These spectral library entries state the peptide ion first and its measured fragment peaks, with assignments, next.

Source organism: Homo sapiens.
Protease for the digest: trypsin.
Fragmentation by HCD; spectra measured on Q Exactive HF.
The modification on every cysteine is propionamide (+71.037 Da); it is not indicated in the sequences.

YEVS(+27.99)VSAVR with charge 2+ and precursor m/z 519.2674
72.081; 100 (immonium V),
74.061; 5,
74.936; 4,
84.045; 13 (immonium E-H2O),
84.081; 28,
86.097; 77,
88.040; 8,
101.071; 7,
102.055; 25 (immonium E),
104.017; 8,
104.053; 5,
110.072; 8,
112.087; 4 (immonium R-NH3),
120.081; 23,
129.066; 5,
129.102; 21,
130.086; 8,
136.076; 95 (immonium Y),
143.118; 6,
147.044; 5,
147.113; 13,
155.082; 5,
157.134; 6,
158.092; 9 (y1-NH3),
167.056; 7,
169.098; 4,
171.113; 5,
173.093; 5,
175.119; 32 (y1),
183.113; 6,
185.129; 6,
197.129; 8,
201.124; 70,
202.086; 7,
215.139; 13,
229.118; 84,
230.078; 5,
247.107; 4,
259.140; 4,
265.118; 42 (a2),
276.167; 9,
293.113; 32 (b2),
299.062; 25,
342.202; 6,
344.977; 4,
389.252; 9,
408.223; 6,
432.256; 10 (y4),
444.256; 6,
490.299; 24,
497.272; 4,
531.326; 6 (y5),
561.336; 50,
633.318; 4,
646.353; 23 (y6),
665.360; 4,
674.420; 74,
699.417; 13,
745.420; 28 (y7),
776.416; 4,
785.443; 4,
794.407; 5,
803.462; 14,
874.465; 5 (y8)
Est. probability: 90%